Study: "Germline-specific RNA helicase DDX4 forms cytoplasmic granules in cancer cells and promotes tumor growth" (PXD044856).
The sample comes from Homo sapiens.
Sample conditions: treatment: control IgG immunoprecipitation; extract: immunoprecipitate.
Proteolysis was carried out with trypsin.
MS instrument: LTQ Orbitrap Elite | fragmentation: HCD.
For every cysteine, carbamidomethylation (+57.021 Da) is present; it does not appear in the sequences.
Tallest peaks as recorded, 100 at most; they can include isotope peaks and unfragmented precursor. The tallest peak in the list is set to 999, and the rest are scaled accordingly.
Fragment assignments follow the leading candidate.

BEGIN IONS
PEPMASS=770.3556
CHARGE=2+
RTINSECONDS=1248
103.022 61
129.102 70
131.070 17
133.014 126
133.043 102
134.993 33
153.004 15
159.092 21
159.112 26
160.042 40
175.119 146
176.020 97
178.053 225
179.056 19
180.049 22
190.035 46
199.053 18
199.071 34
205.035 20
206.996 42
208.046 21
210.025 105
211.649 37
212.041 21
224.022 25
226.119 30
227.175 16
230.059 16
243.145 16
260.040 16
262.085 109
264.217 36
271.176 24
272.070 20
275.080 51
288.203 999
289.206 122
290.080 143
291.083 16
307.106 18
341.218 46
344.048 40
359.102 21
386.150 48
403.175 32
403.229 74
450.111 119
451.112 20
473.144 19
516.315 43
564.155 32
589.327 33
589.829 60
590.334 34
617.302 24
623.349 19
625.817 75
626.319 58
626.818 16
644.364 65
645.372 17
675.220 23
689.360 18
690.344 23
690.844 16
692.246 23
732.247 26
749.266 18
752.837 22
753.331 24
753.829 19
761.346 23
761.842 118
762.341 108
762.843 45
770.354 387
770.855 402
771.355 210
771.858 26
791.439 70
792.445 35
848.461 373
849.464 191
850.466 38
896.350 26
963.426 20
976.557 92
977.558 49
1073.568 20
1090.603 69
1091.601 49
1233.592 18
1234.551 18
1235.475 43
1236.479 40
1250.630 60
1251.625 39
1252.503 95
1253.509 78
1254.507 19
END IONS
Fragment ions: 175.12 (y1); 288.20 (y2); 403.23 (y3); 516.32 (y4); 644.36 (y5); 791.44 (y6); 848.46 (y7); 976.56 (y8); 1090.60 (y9); 1250.63 (y10); 625.82 (y10++); 690.34 (y11++); 290.08 (b2); 450.11 (b3); 564.16 (b4); 692.25 (b5); 749.27 (b6); 896.35 (b7); 1252.50 (b10); 271.18 (y2-NH3); 1073.57 (y9-NH3); 1233.59 (y10-NH3); 617.30 (y10-NH3++); 272.07 (b2-H2O); 675.22 (b5-NH3); 732.25 (b6-NH3); 1235.48 (b10-NH3); 133.04 (a1); 262.09 (a2); 761.35 (precursor-H2O++); 761.84 (precursor-NH3++); 770.35 (precursor++); 243.15 (internal NK); 275.08 (internal CN); 403.18 (internal CNK); 289.21 (y2 M+1); 291.08 (b2 M+1); 451.11 (b3 M+1); 626.32 (y10++ M+1); 626.82 (y10++ M+2); 645.37 (y5 M+1); 690.84 (y11++ M+1); 762.34 (precursor-NH3++ M+1); 762.84 (precursor-NH3++ M+2); 770.86 (precursor++ M+1); 771.36 (precursor++ M+2); 771.86 (precursor++ M+3); 792.45 (y6 M+1); 849.46 (y7 M+1); 850.47 (y7 M+2); 977.56 (y8 M+1); 1091.60 (y9 M+1); 1236.48 (b10-NH3 M+1); 1251.63 (y10 M+1); 1253.51 (b10 M+1); 1254.51 (b10 M+2)
Best candidate: CECNKGFQLDLR
Chance of being right: 99%
Modifications: only the fixed ones
Chemical formula: C63H102N20O21S2
Bond coverage: 11 of 11
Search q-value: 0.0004
Stretches of unproven order: none